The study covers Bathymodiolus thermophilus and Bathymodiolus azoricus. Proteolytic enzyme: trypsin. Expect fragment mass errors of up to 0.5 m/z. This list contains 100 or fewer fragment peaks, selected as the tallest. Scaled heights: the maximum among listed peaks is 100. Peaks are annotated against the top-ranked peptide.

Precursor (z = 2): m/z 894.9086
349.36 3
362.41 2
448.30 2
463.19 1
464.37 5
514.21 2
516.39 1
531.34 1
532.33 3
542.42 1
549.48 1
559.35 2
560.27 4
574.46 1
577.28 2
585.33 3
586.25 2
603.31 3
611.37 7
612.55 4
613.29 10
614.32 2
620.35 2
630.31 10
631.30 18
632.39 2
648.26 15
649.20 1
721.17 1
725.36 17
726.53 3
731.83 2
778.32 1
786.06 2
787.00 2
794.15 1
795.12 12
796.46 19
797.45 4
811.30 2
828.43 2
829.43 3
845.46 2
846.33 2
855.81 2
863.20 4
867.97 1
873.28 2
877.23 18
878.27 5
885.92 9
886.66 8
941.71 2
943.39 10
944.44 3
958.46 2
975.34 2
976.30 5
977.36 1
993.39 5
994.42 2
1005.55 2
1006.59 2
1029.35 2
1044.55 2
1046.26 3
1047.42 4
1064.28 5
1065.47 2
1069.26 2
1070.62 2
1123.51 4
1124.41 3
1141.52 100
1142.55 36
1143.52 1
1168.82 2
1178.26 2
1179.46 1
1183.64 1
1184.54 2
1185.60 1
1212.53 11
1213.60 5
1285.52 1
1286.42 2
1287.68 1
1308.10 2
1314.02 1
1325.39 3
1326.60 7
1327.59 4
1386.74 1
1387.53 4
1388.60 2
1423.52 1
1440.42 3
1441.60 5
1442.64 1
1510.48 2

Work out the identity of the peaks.
611.37 = y5, 725.36 = y6 +N, 796.46 = y7 +A, 943.39 = y8 +F, 1141.52 = y10 +PT, 1212.53 = y11 +A, 1326.60 = y12 +N, 1441.60 = y13 +D, 795.12 = y14^2+ +F, 648.26 = b6, 846.33 = b8 +PT, 993.39 = b9 +F, 1123.51 = y10-H2O, 560.27 = b5-NH3, 630.31 = b6-H2O, 631.30 = b6-NH3, 829.43 = b8-NH3, 1047.42 = b10-NH3, 620.35 = a6, 885.92 = prec-H2O^2+, 632.39 = b6-NH3 iso1, 649.20 = b6 iso1, 726.53 = y6 iso1, 797.45 = y7 iso1, 944.44 = y8 iso1, 994.42 = b9 iso1, 1142.55 = y10 iso1, 1213.60 = y11 iso1, 1327.59 = y12 iso1, 1442.64 = y13 iso1

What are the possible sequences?
VTFDNAPTFANFDSSR
How sure: 0.90

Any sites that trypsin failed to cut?
None.

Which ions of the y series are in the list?
y5, y6, y7, y8, y10, y11, y12, y13 and y14.